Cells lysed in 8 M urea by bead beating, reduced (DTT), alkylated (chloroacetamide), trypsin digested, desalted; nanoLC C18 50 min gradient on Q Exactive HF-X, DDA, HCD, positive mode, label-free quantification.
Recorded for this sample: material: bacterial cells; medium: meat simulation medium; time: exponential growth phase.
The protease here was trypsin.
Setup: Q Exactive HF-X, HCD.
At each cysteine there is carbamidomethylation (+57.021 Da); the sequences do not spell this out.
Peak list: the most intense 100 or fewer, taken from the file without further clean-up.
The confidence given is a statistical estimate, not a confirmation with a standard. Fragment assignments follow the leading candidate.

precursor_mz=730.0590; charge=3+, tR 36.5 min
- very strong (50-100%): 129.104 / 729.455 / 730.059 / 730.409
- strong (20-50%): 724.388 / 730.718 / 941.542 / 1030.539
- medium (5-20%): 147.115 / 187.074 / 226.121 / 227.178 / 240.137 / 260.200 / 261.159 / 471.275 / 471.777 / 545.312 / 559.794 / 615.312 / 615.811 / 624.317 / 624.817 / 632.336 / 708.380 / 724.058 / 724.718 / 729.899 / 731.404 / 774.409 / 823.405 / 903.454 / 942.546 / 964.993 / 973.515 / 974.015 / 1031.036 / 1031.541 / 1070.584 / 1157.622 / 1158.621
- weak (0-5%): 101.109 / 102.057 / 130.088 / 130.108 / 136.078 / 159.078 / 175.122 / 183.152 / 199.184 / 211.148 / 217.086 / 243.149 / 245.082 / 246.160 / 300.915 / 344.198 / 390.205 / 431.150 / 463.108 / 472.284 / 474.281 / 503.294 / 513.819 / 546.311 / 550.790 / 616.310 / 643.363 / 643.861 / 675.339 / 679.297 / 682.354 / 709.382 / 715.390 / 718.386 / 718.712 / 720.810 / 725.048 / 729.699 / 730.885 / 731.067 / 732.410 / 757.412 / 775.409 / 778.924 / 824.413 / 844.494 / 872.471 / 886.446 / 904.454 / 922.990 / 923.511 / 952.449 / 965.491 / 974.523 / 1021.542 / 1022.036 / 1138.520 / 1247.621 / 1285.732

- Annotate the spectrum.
  101.109 -> a1, 102.057 -> Imm-E, 129.104 -> y1-H2O, 130.088 -> y1-NH3, 130.108 -> y1-H2O 13C, 147.115 -> y1, 183.152 -> int. PI-CO, 211.148 -> int. PI, 217.086 -> int. SE, 226.121 -> b2-NH3, 243.149 -> b2, 260.200 -> y2, 344.198 -> b3, 471.275 -> y8²⁺, 471.777 -> y8²⁺ 13C, 550.790 -> b10-H2O²⁺, 559.794 -> b10²⁺, 615.312 -> b11-H2O²⁺, 615.811 -> b11-H2O²⁺ 13C, 616.310 -> b11-H2O²⁺ 13C2, 624.317 -> b11²⁺, 624.817 -> b11²⁺ 13C, 632.336 -> y5, 643.363 -> y11²⁺, 643.861 -> y11²⁺ 13C, 675.339 -> b6, 682.354 -> int. PIVNEE, 724.058 -> parent-H2O³⁺, 724.388 -> parent-NH3³⁺, 724.718 -> parent-NH3³⁺ 13C, 725.048 -> parent-NH3³⁺ 13C2, 730.059 -> parent³⁺, 757.412 -> y13²⁺, 774.409 -> b7, 775.409 -> b7 13C, 778.924 -> b14²⁺, 844.494 -> y7, 872.471 -> y15²⁺, 903.454 -> b8, 904.454 -> b8 13C, 922.990 -> y16²⁺, 941.542 -> y8, 942.546 -> y8 13C, 964.993 -> b17²⁺, 965.491 -> b17²⁺ 13C, 973.515 -> y17²⁺, 974.015 -> y17²⁺ 13C, 974.523 -> y17²⁺ 13C2, 1021.542 -> b18²⁺, 1022.036 -> b18²⁺ 13C, 1030.539 -> y18²⁺, 1031.036 -> y18²⁺ 13C, 1031.541 -> y18²⁺ 13C2, 1070.584 -> y9, 1157.622 -> y10, 1158.621 -> y10 13C, 1247.621 -> b11, 1285.732 -> y11

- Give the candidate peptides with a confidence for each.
  KNTTTEVEKSEPIVNEELK
Probability correct: 99%

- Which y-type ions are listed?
  y1, y2, y5, y7, y8, y9, y10, y11, y13, y15, y16, y17 and y18.

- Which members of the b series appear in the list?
  b2, b3, b6, b7, b8, b10, b11, b14, b17 and b18.

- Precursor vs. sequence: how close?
  theoretical_mz=730.0496; error=+12.8 ppm.

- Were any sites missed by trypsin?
  Cleavage was missed after K1 and K9, for a total of 2.